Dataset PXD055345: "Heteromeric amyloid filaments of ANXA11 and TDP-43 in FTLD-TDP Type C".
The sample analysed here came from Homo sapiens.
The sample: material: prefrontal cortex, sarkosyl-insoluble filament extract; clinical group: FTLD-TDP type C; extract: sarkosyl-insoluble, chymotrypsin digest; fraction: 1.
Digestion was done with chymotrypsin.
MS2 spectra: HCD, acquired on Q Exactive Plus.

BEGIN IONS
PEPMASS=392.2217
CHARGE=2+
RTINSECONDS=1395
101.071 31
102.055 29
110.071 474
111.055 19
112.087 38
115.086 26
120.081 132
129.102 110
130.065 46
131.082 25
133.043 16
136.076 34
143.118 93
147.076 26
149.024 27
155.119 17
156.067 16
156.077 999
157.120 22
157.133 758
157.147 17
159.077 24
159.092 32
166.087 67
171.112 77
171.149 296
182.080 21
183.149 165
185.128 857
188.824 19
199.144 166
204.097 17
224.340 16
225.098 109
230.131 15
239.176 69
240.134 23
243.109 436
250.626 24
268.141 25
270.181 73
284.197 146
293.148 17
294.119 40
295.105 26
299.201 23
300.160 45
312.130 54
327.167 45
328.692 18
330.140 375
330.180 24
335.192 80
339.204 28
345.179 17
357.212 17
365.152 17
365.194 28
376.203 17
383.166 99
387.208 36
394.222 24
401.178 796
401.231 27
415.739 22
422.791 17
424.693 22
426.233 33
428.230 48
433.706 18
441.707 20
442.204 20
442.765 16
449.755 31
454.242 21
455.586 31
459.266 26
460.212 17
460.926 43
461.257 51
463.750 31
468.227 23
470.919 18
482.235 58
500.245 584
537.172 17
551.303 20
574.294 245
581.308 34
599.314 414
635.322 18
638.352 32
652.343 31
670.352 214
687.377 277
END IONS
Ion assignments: imm(H) = 110.071 | int(AS-CO) = 131.082 | int(AV-CO) = 143.118 | y1 = 156.077 | a2 = 157.133 | int(AS) = 159.077 | int(AV) = 171.112 | int(VV-CO) = 171.149 | b2 = 185.128 | int(VV) = 199.144 | y2-H2O = 225.098 | y2 = 243.109 | y5^2 = 250.626 | int(AVV) = 270.181 | b3 = 284.197 | y6^2 = 300.160 | y3-H2O = 312.130 | y3 = 330.140 | int(VASS) = 345.179 | int(VVAS) = 357.212 | y4-H2O = 383.166 | y4 = 401.178 | y5-H2O = 482.235 | y5 = 500.245 | y6-H2O = 581.308 | y6 = 599.314 | y7-H2O = 652.343 | y7 = 670.352
Rank 1: LAVVASSH
Certainty: 99%
Elemental formula: C34H58N10O11; Protein: Myosin-11 (MYH11, P35749); Measured neutral mass: 782.429 Da; Termini: one end was not made by the enzyme